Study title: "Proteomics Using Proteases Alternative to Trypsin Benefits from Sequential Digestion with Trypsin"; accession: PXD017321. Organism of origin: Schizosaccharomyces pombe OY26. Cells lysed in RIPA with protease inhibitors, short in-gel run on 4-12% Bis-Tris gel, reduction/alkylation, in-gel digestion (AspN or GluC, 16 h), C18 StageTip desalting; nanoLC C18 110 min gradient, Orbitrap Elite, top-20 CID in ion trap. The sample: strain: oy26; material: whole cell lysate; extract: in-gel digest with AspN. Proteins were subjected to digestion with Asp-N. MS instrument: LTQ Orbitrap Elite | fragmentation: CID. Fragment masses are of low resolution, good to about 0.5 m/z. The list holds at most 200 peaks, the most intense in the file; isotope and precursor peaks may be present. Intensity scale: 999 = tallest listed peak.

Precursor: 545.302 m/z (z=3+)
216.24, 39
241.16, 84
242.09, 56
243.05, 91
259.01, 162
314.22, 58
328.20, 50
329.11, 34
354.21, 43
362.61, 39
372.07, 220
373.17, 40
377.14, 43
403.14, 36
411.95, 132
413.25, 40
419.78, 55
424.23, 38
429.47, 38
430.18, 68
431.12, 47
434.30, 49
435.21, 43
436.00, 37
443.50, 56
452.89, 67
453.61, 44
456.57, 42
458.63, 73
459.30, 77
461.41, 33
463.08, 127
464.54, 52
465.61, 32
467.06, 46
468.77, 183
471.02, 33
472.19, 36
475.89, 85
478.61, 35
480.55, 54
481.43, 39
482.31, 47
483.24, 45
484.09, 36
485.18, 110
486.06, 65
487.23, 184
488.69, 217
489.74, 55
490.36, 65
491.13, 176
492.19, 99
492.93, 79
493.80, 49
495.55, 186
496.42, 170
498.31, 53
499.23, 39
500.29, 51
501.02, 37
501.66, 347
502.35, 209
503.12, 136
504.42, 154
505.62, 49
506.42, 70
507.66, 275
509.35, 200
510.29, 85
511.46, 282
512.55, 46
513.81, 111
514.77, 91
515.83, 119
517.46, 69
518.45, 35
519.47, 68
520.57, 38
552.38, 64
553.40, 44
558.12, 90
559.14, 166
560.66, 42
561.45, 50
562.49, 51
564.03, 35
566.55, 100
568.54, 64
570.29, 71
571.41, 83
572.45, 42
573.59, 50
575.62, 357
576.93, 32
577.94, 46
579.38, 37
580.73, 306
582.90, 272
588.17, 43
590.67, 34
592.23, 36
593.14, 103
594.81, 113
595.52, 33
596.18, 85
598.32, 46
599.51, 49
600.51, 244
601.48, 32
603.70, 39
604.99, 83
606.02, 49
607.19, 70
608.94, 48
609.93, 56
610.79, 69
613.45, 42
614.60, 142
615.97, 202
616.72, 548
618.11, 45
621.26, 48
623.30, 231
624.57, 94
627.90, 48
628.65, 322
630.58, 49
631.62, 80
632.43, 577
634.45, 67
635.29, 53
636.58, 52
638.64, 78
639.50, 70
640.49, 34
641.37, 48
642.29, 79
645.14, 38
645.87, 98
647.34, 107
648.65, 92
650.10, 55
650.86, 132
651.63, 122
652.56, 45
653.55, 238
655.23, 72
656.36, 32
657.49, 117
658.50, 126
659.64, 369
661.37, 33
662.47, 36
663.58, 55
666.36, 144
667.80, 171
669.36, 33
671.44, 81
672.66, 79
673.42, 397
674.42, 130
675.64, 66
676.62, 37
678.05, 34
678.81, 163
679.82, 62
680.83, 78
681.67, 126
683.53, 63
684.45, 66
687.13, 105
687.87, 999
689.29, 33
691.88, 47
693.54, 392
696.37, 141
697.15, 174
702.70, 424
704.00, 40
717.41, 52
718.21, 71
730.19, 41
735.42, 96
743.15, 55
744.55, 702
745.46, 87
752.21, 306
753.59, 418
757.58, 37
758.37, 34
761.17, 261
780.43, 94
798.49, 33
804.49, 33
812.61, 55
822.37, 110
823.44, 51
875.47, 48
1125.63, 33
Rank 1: (ac)-AEELKAKGNAAFSKK - very high
Modifications: acetylation on the N-terminus
Formula: C72H120N20O23
Calculated mass: 1632.8835 Da
Matched intensity: 15%
Bond coverage: 9 of 14
From protein: Heat shock protein sti1 homolog (sti1, Q9USI5)
Location: 2-16
Precursor neutral mass: 1632.884 Da
Order taken from the database: G8-A11, F12-K14
Ions assigned:
b14(2+): 744.55
y11(2+): 575.62
y10(2+): 511.46
y14(2+): 761.17
b3: 372.07
y4: 509.35
b6-H2O: 666.36
y13(2+): 696.37
y8(2+): 411.95
y8: 822.37
b4: 485.18
b2: 243.05
y4 13C: 510.29
y9(2+): 475.89
b6: 684.45
y8 13C: 823.44
b3 13C: 373.17
b11: 1125.63